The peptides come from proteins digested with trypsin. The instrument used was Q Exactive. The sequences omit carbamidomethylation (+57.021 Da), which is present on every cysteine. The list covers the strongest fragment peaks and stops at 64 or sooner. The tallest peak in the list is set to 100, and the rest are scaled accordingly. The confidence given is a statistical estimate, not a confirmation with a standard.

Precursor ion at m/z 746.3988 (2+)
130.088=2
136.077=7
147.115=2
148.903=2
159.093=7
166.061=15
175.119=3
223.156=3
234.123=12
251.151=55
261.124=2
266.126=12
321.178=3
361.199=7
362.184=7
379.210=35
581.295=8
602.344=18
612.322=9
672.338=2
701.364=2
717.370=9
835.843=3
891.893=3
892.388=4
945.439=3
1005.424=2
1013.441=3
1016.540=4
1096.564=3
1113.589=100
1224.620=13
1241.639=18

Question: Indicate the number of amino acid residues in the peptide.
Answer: A total of 11 residues.

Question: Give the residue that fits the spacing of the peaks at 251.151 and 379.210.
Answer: Gap of 128.059 observed, consistent with residue mass 128.059 for glutamine (Q).

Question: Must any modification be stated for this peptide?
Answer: Modifications to report: none.

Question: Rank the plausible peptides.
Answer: IHQPWLDLQWR
Posterior probability: 0.99

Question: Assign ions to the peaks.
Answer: 159.093 -> immonium W; 175.119 -> y1; 223.156 -> a2; 251.151 -> b2; 266.126 -> internal HQ; 361.199 -> y2; 362.184 -> b3-NH3; 379.210 -> b3; 602.344 -> y4; 612.322 -> y9-H2O++; 717.370 -> y5; 1016.540 -> y7; 1096.564 -> y8-NH3; 1113.589 -> y8; 1224.620 -> y9-NH3; 1241.639 -> y9